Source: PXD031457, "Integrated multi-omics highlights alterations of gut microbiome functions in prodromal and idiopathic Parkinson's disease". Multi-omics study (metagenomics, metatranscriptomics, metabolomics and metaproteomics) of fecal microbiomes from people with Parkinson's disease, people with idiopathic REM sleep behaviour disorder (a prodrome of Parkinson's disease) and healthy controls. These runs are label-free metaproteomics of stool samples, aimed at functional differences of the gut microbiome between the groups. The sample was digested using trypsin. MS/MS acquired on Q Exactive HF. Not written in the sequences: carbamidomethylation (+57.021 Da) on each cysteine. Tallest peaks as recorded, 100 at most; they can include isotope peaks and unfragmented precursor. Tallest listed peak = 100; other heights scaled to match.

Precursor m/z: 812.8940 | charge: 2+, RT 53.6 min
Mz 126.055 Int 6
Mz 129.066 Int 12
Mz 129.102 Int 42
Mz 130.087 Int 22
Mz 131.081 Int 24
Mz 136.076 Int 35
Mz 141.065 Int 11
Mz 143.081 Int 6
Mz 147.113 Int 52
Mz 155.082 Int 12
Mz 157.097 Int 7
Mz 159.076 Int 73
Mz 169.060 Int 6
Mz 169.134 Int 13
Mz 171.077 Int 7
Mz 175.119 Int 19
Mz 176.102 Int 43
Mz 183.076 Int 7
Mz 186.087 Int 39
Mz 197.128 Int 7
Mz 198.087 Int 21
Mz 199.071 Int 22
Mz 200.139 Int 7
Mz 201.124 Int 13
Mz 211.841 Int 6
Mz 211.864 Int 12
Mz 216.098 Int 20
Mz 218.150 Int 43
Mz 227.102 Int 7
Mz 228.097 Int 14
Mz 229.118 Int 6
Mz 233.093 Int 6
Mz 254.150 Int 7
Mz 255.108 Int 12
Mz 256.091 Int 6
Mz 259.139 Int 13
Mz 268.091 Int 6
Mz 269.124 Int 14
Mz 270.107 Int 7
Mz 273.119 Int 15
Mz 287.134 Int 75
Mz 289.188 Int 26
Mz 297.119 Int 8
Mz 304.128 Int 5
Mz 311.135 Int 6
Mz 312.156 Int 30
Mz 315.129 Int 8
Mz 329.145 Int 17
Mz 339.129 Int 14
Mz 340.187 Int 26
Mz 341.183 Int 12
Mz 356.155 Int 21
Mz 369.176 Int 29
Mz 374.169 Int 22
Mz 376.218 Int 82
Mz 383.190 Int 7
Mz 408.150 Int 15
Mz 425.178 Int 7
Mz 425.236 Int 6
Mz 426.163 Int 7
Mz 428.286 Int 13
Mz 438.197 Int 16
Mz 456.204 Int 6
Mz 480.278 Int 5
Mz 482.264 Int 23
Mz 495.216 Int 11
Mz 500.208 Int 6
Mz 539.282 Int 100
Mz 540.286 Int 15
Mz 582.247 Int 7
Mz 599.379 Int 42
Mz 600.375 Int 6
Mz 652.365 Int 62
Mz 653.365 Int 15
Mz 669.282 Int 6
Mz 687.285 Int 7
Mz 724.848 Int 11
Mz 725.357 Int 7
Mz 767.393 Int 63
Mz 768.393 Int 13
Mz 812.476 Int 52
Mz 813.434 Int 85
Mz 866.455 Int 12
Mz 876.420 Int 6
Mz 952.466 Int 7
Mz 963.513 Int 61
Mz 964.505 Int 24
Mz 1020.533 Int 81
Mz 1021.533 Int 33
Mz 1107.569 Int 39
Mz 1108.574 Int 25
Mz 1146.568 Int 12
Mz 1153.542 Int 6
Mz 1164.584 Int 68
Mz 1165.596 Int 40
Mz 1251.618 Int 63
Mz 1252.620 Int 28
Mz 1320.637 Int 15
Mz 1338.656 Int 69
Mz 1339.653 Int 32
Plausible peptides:
- TGQSSGSGPVDIYSAAK, probability 0.99
Mods: none
Calculated mass: 1623.7740 Da
Intensity explained: 74%
Measured neutral mass: 1623.773 Da
Residues whose order the peaks leave open: T1-G2
Labelled peaks:
ion	m/z
y5	539.282
y4	376.218
y10	1020.533
b3	287.134
b2	159.076
y14	1338.656
y12	1164.584
y7	767.393
y13	1251.618
y6	652.365
y9	963.513
y1	147.113
y2	218.150
y1-H2O	129.102
y12 isotope	1165.596
int. GQ	186.087
y11	1107.569
Imm-Y	136.076
y10 isotope	1021.533
y14 isotope	1339.653
int. PVD	312.156
int. GPVD	369.176
y13 isotope	1252.620
y3	289.188
y11 isotope	1108.574
a2	131.081
y9++	482.264
y1-NH3	130.087
b4	374.169
int. QS-H2O	198.087
b4-H2O	356.155
int. QS	216.098
int. GQS	273.119
y5 isotope	540.286
y6 isotope	653.365
y14-H2O	1320.637
b3-H2O	269.124
int. PV-CO	169.134
y7 isotope	768.393
a3	259.139
y2-NH3	201.124
int. SGPV	341.183
int. GQS-H2O	255.108
int. GP	155.082
y12-H2O	1146.568
y8	866.455
b2-H2O	141.065
y15-H2O++	724.848
int. GPV	254.150
y2-H2O	200.139
b3-NH3	270.107
int. PV	197.128
int. PVDI	425.236
b6-H2O	500.208
int. AA	143.081
int. DI	229.118